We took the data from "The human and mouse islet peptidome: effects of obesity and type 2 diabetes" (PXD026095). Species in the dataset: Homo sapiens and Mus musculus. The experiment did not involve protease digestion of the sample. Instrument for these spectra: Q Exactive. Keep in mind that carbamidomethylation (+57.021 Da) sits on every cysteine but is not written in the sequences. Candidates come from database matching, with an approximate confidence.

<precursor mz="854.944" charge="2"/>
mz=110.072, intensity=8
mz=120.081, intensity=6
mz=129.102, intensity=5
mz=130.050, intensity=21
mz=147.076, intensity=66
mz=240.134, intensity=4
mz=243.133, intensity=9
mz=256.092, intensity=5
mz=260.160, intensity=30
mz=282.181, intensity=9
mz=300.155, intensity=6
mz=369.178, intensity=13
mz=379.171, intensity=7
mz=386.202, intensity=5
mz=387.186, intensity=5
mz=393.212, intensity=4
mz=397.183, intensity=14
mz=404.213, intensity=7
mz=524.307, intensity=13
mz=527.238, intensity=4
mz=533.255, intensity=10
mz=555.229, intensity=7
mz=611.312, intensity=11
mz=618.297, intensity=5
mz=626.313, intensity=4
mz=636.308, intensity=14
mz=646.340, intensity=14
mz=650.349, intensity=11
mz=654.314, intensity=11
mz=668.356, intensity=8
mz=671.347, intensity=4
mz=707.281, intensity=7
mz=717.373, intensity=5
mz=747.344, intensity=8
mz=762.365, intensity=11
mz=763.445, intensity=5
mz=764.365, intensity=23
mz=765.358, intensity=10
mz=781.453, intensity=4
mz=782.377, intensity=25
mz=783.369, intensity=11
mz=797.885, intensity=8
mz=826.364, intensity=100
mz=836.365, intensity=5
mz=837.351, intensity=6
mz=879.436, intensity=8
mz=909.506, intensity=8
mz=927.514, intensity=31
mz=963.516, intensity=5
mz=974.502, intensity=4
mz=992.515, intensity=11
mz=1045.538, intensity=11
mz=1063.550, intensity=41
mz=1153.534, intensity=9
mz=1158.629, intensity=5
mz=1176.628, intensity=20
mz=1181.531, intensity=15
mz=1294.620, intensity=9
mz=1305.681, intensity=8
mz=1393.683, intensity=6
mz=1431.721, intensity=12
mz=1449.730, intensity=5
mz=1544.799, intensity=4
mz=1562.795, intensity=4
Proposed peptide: GGGPGAGSLQPLALEGSLQ
How sure: 0.99
Modifications: none
Elemental formula: C73H121N21O26
Calculated mass: 1707.8792 Da
Bonds covered: 10 of 18
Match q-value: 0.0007
Species: Homo sapiens
Peak annotations:
- y1-NH3, 130.050
- y1, 147.076
- y2-NH3, 243.133
- y2, 260.160
- internal-PLA, 282.181
- internal-LEG, 300.155
- b6-H2O, 379.171
- y4-H2O, 386.202
- y4-NH3, 387.186
- b6, 397.183
- y4, 404.213
- internal-PLALE, 524.307
- y5, 533.255
- b9-H2O, 636.308
- y6, 646.340
- b9, 654.314
- y7, 717.373
- b10-H2O, 764.365
- b10-NH3, 765.358
- b10, 782.377
- b11, 879.436
- y9-H2O, 909.506
- y9, 927.514
- b12-H2O, 974.502
- b12, 992.515
- b13-H2O, 1045.538
- b13, 1063.550
- b14-H2O, 1158.629
- b14, 1176.628
- b15, 1305.681
- b17-H2O, 1431.721
- b17, 1449.730
- b18-H2O, 1544.799
- b18, 1562.795